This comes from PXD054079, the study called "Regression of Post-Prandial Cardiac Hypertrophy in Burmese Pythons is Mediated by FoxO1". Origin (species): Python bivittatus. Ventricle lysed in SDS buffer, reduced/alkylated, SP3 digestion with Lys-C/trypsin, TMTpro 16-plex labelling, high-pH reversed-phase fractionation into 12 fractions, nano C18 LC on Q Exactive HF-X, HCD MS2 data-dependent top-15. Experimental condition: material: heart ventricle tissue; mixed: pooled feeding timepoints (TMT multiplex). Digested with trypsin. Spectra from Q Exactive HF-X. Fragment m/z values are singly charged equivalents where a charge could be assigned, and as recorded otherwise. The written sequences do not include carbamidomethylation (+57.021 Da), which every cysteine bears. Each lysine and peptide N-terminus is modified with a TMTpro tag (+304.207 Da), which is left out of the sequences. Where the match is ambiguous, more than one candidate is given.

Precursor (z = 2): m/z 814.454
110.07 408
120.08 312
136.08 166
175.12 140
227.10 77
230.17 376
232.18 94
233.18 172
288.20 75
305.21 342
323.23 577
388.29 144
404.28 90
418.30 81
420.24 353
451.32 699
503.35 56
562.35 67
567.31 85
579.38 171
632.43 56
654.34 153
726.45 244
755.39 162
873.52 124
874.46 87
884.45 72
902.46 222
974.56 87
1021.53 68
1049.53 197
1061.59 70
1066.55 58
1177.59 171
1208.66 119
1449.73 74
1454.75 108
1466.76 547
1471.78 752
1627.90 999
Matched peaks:
mz,ion
451.32,y(1) +K
579.38,y(2) +Q
726.45,y(3) +F
873.52,y(4) +F
974.56,y(5) +T
1061.59,y(6) +S
1208.66,y(7) +F
420.24,b(1) +D
567.31,b(2) +F
654.34,b(3) +S
755.39,b(4) +T
902.46,b(5) +F
1049.53,b(6) +F
1177.59,b(7) +Q
562.35,y(2)-NH3
884.45,b(5)-H2O
874.46,a(5)
1021.53,a(6)
1627.90,parent
120.08,F immonium
305.21,intact tag
Top candidate: DFSTFFQK (secure)
Modified residues: only the fixed ones
Calculated monoisotopic mass: 1626.8903 Da
Cleavages seen: 7 of 7
Protein's organism: Python bivittatus
Stretches of unproven order: none